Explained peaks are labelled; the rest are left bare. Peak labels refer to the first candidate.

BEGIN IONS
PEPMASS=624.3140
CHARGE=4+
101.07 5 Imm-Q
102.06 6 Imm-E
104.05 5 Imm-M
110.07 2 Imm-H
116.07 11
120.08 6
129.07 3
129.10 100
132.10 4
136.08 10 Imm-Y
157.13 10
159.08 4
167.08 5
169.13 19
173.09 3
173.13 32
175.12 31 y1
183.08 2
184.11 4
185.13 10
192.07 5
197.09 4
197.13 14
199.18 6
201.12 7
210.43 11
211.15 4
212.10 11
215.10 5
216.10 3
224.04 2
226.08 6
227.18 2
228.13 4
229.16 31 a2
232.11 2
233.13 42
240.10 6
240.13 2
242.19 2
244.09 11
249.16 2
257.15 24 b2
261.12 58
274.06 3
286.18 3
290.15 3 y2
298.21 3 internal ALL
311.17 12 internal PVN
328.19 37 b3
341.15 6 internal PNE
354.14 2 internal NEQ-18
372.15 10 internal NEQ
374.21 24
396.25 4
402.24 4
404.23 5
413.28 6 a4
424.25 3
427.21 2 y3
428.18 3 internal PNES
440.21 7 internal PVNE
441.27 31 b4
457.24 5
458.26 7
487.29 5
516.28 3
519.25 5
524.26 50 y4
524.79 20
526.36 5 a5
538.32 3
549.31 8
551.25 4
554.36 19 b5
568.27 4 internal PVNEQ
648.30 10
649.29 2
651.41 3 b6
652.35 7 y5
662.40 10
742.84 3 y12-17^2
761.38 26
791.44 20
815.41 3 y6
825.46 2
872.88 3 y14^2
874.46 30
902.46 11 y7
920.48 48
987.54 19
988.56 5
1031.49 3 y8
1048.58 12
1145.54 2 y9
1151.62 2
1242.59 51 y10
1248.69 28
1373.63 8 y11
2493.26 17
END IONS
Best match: IE(me)ALLPVNEQMPNESYKPHDR
Confidence: probable
Mods: methylation on E2
Chemical formula: C109H172N30O35S
Calculated mass: 2493.2322 Da
Precursor mass error: -2.1 ppm
Matched intensity: 35%
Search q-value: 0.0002
Source protein: Transcription termination/antitermination protein NusA (nusA, P32727)
Organism: Bacillus subtilis
Measured neutral mass: 2493.227 Da

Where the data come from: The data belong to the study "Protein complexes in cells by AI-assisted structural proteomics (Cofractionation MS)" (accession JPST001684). The analysed material came from Bacillus subtilis subsp. subtilis str. 168. The sample: strain: 168. Proteolytic enzyme: trypsin. The measurements were made on Q Exactive.